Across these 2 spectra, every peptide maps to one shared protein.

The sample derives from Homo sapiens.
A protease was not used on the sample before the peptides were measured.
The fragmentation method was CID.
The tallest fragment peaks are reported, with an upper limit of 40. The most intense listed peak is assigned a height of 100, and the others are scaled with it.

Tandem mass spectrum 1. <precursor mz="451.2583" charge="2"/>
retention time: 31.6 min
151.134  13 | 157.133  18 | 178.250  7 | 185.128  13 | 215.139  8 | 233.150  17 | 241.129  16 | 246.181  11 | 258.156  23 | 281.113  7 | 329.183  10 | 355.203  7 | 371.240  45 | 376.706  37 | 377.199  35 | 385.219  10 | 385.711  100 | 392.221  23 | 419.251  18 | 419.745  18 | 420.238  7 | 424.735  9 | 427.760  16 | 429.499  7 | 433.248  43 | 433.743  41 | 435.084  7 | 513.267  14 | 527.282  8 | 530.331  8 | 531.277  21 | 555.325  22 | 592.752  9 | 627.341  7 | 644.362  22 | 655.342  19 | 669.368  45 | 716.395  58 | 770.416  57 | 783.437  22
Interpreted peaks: y2 +TL = 233.15 | y5 +PSN = 531.28 | y6 +L = 644.36 | b2 +TR = 258.16 | b3 +L = 371.24 | b5 +PS = 555.33 | b6 +N = 669.37 | b7 +T = 770.42 | b7(2+) = 385.71 | y2-H2O = 215.14 | y3-H2O = 329.18 | y5-H2O = 513.27 | y6-NH3 = 627.34 | y7-NH3 = 783.44 | y7-NH3(2+) = 392.22 | b2-NH3 = 241.13 | b7-H2O(2+) = 376.71 | b7-NH3(2+) = 377.20
Sequence: TRLPSNTL (0.99)
Probably co-isolated: ALADGVQKV (2+, m/z 450.76): b2 = 185.13 | y2 = 246.18 | b6 = 527.28 | y5 = 530.33 | b7 = 655.34 | y7 = 716.40

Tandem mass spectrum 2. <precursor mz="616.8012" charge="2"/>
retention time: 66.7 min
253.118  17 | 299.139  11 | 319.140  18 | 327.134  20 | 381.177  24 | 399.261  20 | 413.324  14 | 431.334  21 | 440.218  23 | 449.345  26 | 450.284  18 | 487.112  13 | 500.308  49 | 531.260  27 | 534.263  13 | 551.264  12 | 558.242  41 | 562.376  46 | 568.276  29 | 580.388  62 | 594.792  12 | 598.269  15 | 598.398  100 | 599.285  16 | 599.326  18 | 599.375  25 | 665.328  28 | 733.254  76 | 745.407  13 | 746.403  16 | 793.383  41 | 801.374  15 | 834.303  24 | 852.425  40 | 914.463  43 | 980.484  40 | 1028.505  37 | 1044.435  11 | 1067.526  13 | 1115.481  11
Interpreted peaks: y2 +SF = 253.12 | y3 +Q = 381.18 | y6 +NGI = 665.33 | y7 +Q = 793.38 | b2 +YY = 327.13 | b3 +I = 440.22 | b4 +Q = 568.28 | b7 +NGI = 852.43 | b8 +Q = 980.48 | b9 +S = 1067.53 | a2 = 299.14
Sequence: YYIQNGIQSF (0.99)

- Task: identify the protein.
  DNA-dependent protein kinase catalytic subunit (PRKDC, P78527).